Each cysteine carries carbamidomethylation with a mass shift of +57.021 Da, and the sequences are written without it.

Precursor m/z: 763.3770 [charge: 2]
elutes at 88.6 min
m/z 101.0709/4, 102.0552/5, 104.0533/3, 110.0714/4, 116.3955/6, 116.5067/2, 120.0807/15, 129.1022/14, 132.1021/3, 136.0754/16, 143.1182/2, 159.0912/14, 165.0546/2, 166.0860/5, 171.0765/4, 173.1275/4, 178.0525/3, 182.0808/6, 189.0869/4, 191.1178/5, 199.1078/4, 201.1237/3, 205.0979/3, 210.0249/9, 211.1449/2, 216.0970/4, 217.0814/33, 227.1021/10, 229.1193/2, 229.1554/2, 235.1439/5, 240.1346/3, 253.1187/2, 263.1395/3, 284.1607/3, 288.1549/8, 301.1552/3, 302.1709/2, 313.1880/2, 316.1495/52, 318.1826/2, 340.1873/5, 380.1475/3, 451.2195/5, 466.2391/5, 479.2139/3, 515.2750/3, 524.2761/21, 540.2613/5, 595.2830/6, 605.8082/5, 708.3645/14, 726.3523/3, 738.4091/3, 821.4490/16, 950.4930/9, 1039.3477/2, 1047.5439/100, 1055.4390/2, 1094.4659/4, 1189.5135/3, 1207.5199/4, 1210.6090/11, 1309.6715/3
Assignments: {"y1": 182.08, "y4": 466.24, "y5": 595.28, "y6": 708.36, "y7": 821.45, "y8": 950.49, "y9": 1047.54, "y9^2+": 524.28, "y10": 1210.61, "y10^2+": 605.81, "y11": 1309.67, "b2": 217.08, "b3": 316.15, "b4": 479.21, "y9-18^2+": 515.28, "a2": 189.09, "a3": 288.15, "a4": 451.22, "int PE-28": 199.11, "int PE": 227.10, "int VY-28": 235.14, "int VY": 263.14, "int PEI": 340.19, "int PEIIER": 738.41, "immonium E": 102.06, "immonium Y": 136.08}
Ranked matches:
1. TDVYPEIIERAGY - 99%
Chemical formula: C69H104N16O23
Calculated mass: 1524.7460 Da
Error: -4.3 ppm
Explained intensity: 69%
Protein match: Melanoma-associated antigen D2 (MAGED2, Q9UNF1)
Location: 314-326
Protein's organism: Homo sapiens
Measured neutral mass: 1524.739 Da
Residues the ladder does not order: T1-D2, R10-G12

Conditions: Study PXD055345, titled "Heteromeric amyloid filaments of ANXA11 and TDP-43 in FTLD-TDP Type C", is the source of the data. The sample is from Homo sapiens. Sample conditions: material: prefrontal cortex, sarkosyl-insoluble filament extract; clinical group: FTLD-TDP type C; extract: sarkosyl-insoluble, chymotrypsin digest; fraction: 2. Proteins were proteolysed with chymotrypsin. Instrument: Q Exactive Plus, HCD.